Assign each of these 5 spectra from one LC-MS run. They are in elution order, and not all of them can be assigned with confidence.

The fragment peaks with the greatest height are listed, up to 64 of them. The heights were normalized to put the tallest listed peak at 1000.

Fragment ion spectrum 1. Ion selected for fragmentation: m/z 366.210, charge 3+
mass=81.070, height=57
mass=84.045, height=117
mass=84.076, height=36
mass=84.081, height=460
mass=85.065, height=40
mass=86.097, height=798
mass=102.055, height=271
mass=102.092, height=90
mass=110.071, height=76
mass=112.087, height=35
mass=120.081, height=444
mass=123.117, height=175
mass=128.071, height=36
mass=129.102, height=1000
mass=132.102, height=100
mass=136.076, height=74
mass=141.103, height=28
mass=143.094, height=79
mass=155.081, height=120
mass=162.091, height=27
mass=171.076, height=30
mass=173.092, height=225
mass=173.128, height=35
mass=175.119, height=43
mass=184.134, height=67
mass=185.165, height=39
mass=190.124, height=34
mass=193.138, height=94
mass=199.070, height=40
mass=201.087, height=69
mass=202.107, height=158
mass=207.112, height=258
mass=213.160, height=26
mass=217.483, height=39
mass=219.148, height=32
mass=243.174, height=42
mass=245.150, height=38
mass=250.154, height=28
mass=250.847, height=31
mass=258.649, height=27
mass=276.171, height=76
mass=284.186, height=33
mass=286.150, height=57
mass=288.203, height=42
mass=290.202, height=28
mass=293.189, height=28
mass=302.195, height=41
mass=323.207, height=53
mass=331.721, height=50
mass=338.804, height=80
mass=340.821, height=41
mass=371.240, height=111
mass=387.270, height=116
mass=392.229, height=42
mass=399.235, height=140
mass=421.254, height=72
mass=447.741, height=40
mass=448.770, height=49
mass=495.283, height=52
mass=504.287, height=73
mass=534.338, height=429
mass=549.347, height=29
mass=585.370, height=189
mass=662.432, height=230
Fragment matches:
immonium E-H2O: 84.045
immonium K-NH3: 84.081
immonium L/I: 86.097
immonium E: 102.055
immonium R-NH3: 112.087
immonium F: 120.081
y1: 132.102
a2: 173.092
b2: 201.087
y2: 288.203
y5-NH3++: 323.207
y5++: 331.721
y3: 387.270
y7++: 448.770
y8-H2O++: 504.287
y4: 534.338
y5: 662.432
Peptide matches: {"AESFKFVRL": "98%"}
Modified residues: none
Chemical formula: C52H81N13O13
Protein: Translation initiation factor eIF2B subunit alpha (EIF2B1, Q14232)
Organism: Homo sapiens
Order not fixed by the main ion series: A1-E2, S3-F4

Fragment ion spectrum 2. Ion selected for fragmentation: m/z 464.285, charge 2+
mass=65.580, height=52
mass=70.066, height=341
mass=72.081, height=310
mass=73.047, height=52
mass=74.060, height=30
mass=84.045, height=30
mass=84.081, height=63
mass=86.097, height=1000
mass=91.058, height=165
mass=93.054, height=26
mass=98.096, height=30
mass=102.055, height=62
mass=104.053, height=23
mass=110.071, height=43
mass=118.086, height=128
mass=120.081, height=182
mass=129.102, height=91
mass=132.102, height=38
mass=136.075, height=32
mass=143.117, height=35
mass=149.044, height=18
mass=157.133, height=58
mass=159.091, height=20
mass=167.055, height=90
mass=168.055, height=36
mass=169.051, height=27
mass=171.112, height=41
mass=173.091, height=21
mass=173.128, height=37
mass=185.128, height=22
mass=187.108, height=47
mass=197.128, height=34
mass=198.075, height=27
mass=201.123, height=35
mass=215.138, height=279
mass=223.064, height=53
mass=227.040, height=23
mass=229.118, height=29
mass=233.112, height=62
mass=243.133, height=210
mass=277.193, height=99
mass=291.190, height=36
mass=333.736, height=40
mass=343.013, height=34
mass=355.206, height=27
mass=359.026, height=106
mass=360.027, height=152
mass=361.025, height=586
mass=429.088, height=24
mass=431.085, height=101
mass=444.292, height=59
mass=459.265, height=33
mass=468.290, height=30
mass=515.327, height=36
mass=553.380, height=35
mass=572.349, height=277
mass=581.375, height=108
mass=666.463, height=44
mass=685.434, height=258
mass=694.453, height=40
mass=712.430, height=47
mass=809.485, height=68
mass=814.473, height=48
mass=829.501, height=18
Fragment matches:
immonium V: 72.081
immonium E-H2O: 84.045
immonium L/I: 86.097
immonium E: 102.055
y1: 132.102
internal LG-CO: 143.117
internal LG: 171.112
a2: 215.138
b2: 243.133
y4: 444.292
y5: 515.327
y6: 572.349
y7: 685.434
y8: 814.473
Peptide matches: {"LELGAGVRL": "95%"}
Modified residues: none
Chemical formula: C41H74N12O12
Protein: Arpin (ARPIN, Q7Z6K5)
Organism: Homo sapiens
Order not fixed by the main ion series: G6-R8

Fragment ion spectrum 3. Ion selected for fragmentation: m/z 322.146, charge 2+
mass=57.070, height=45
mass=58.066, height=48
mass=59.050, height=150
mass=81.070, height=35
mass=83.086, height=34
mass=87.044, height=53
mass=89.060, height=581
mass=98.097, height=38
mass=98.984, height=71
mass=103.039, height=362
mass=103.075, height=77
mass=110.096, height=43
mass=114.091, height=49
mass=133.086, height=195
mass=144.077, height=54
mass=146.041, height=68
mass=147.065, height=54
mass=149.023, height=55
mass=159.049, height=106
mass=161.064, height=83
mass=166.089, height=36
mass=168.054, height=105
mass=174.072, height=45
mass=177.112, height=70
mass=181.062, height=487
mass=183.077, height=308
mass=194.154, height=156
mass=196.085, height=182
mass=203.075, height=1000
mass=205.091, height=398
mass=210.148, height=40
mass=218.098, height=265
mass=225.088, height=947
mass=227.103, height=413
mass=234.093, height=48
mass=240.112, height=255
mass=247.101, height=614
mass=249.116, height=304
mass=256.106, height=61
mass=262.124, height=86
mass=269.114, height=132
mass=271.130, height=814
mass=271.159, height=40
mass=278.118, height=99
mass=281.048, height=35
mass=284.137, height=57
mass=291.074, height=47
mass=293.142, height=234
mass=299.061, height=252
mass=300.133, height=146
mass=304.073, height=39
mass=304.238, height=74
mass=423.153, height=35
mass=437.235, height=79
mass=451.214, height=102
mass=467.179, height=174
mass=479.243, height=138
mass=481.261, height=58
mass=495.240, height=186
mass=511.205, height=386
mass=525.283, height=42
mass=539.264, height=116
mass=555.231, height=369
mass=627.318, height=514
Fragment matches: no ion series assigned
Peptide matches: unassigned

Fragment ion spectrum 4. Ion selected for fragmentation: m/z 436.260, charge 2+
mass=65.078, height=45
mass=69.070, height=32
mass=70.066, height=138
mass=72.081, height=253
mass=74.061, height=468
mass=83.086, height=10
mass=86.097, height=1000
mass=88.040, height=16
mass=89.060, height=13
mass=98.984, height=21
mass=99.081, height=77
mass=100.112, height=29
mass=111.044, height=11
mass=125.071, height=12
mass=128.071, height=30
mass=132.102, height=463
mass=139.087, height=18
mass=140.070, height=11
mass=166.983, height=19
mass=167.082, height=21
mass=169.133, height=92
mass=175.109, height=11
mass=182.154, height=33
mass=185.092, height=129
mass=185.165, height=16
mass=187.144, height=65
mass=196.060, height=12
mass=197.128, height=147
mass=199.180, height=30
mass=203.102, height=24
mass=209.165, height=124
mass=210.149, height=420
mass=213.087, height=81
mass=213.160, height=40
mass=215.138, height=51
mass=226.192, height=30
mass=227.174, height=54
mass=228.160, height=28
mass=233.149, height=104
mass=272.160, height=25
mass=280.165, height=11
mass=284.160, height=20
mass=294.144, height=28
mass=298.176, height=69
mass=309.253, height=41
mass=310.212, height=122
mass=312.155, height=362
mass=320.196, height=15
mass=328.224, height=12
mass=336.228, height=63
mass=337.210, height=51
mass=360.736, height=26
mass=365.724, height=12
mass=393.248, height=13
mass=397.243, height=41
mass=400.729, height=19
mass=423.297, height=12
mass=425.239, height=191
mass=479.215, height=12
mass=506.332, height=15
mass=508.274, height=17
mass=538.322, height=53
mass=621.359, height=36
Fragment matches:
immonium P: 70.066
immonium V: 72.081
immonium T: 74.061
immonium L/I: 86.097
a1: 88.040
y1: 132.102
internal PV-CO: 169.133
internal TT-CO: 175.109
a2: 185.092
internal VI-CO: 185.165
internal PV: 197.128
internal IL-CO: 199.180
internal TT: 203.102
b2: 213.087
internal VI: 213.160
y2-H2O: 215.138
internal IL: 227.174
y2: 233.149
a3: 284.160
b3-H2O: 294.144
internal PVI: 310.212
b3: 312.155
internal ILT: 328.224
a4: 397.243
internal PVIL: 423.297
b4: 425.239
b5: 538.322
b6-H2O: 621.359
Peptide matches: {"DPVILTTI": "90%"}
Modified residues: none
Chemical formula: C40H70N8O13
Protein: Ubiquitin carboxyl-terminal hydrolase 24 (USP24, Q9UPU5)
Organism: Homo sapiens
Order not fixed by the main ion series: D1-P2

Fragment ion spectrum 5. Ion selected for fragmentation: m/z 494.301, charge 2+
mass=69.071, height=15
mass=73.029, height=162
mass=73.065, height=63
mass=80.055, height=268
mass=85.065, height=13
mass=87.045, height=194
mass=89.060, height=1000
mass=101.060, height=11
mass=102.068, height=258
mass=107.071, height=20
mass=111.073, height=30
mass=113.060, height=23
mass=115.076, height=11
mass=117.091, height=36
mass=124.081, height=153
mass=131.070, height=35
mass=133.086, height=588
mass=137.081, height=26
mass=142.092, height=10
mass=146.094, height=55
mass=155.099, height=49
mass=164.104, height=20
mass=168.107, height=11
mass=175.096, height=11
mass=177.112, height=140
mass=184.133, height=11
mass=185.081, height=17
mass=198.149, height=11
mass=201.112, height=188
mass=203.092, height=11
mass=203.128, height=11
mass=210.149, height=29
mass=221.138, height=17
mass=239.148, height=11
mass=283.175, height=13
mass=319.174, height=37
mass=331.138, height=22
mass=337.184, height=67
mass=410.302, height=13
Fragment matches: no ion series assigned
Peptide matches: unassigned

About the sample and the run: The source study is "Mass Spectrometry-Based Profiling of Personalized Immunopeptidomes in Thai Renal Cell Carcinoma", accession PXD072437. Source organism: Homo sapiens. Recorded for this sample: material: kidney tumour tissue; clinical group: renal cell carcinoma; extract: HLA class I immunopeptides (W6/32 immunoprecipitation); fraction: 5. Sample preparation did not include digestion with a protease. Acquired on Q Exactive HF.